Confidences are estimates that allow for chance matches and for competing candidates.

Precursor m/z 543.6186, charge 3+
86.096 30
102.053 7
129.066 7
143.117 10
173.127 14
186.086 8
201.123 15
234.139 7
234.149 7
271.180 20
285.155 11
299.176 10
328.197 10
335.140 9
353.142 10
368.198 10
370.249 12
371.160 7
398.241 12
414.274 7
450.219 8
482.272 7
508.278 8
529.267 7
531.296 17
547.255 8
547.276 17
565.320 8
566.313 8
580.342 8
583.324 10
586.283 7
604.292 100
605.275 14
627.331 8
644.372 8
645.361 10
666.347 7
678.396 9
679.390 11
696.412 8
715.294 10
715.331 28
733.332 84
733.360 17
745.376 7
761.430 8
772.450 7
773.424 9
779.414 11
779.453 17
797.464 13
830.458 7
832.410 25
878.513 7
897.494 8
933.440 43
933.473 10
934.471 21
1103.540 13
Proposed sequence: GAGIGGLGITVEGPSESK (prob. 0.99)
Mods: none | Precursor mass error: -4.7 ppm | Matched intensity: 63% | Bond coverage: 12 of 17 | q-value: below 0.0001 | From protein: Filamin-B (FLNB, O75369) | Protein positions: 1355-1372 | Neutral mass: 1627.834 Da
Fragment ions:
234.149  y2 +SK
450.219  y4 +SE
547.276  y5 +P
604.292  y6 +G
733.332  y7 +E
832.410  y8 +V
933.440  y9 +T
1103.540  y11 +GI
129.066  b2 +GA
186.086  b3 +G
299.176  b4 +I
583.324  b8
696.412  b9 +I
797.464  b10 +T
529.267  y5-H2O
586.283  y6-H2O
715.331  y7-H2O
508.278  b7-H2O
565.320  b8-H2O
678.396  b9-H2O
779.453  b10-H2O
878.513  b11-H2O
271.180  a4
173.127  internal TV-CO
201.123  internal TV
285.155  internal GIGG
371.160  internal EGPS
86.096  imm L/I

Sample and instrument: Origin (species): Homo sapiens. The protease here was trypsin. The experiment used TripleTOF 5600 as its mass spectrometer.